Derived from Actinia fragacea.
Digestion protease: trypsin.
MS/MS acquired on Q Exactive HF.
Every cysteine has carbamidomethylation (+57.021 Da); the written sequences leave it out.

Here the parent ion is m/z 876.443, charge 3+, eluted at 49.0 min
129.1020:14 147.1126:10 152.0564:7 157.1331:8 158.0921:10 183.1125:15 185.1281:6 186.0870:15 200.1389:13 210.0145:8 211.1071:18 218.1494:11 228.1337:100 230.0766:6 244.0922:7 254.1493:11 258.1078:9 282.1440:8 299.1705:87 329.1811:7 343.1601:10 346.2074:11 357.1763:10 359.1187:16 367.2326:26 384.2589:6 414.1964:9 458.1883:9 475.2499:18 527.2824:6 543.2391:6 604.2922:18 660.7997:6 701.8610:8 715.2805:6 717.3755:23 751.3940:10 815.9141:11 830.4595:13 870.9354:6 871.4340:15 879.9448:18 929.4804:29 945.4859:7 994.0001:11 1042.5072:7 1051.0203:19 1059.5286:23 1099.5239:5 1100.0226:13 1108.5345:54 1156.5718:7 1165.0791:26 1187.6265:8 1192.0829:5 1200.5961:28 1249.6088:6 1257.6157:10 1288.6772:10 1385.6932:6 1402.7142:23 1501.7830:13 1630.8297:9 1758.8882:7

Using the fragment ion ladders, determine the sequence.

For the precursor at m/z 876.443 in charge state 3+, the neutral mass is 2626.307 Da.

In the y series, reading runs from the C-terminus and begins at water plus a proton (19.018):
y1 147.1126: +128.0948 = K
y2 218.1494: +71.0368 = A
y3 346.2074: +128.0580 = Q
y4 475.2499: +129.0425 = E
y5 604.2922: +129.0423 = E
y6 717.3755: +113.0833 = L/I
y7 830.4595: +113.0840 = L/I
y8 945.4859: +115.0264 = D
y9 1059.5286: +114.0427 = N
y10 1187.6265: +128.0979 = K
y11 1288.6772: +101.0507 = T
y12 1402.7142: +114.0370 = N
y13 1501.7830: +99.0688 = V
y14 1630.8297: +129.0467 = E
y15 1758.8882: +128.0585 = Q
Delta (MH+ - last y): 868.43 = an unresolved gap

b series (read from the N-terminus; start 1.007, a proton):
b2 228.1337: +227.1264 = a gap, perhaps A + R, or L/I + N, or Q + V
b3 299.1705: +71.0368 = A
b5 527.2824: +228.1119 = a gap, perhaps D + L/I, or E + V, or M + P

Across the two ladders, b 527.2824 to the complement of y 1758.8882: 342.15 = an unresolved gap

The steps fix <227.1264>A<228.1119><342.15>QEVNTKNDLLEEQAK, where a mass stands for residues that they leave open. Any L could be I.

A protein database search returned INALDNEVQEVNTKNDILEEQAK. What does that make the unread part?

227.1264 Da is IN, whose residues add up to 227.127.
228.1119 Da is LD, whose residues add up to 228.111.
342.15 Da is NEV, whose residues add up to 342.154.
The whole peptide comes to 2626.309 Da, against 2626.307 measured.

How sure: 0.99
Matched peaks: 147.1126: y1; 218.1494: y2; 346.2074: y3; 475.2499: y4; 604.2922: y5; 717.3755: y6; 830.4595: y7; 945.4859: y8; 1059.5286: y9; 1187.6265: y10; 1288.6772: y11; 1402.7142: y12; 701.8610: y12^2+; 1501.7830: y13; 751.3940: y13^2+; 1630.8297: y14; 815.9141: y14^2+; 1758.8882: y15; 879.9448: y15^2+; 929.4804: y16^2+; 994.0001: y17^2+; 1051.0203: y18^2+; 1108.5345: y19^2+; 1165.0791: y20^2+; 1200.5961: y21^2+; 1257.6157: y22^2+; 228.1337: b2; 299.1705: b3; 527.2824: b5; 129.1020: y1-H2O; 329.1811: y3-NH3; 1042.5072: y9-NH3; 1385.6932: y12-NH3; 870.9354: y15-H2O^2+; 871.4340: y15-NH3^2+; 1099.5239: y19-H2O^2+; 1100.0226: y19-NH3^2+; 1156.5718: y20-NH3^2+; 1192.0829: y21-NH3^2+; 211.1071: b2-NH3; 282.1440: b3-NH3; 200.1389: a2; 157.1331: internal AL-CO; 158.0921: internal NA-CO; 185.1281: internal AL; 186.0870: internal NA; 230.0766: internal DN; 244.0922: internal NE; 258.1078: internal QE; 343.1601: internal LDN; 357.1763: internal EVQ; 359.1187: internal DNE; 414.1964: internal NALD; 458.1883: internal DNEV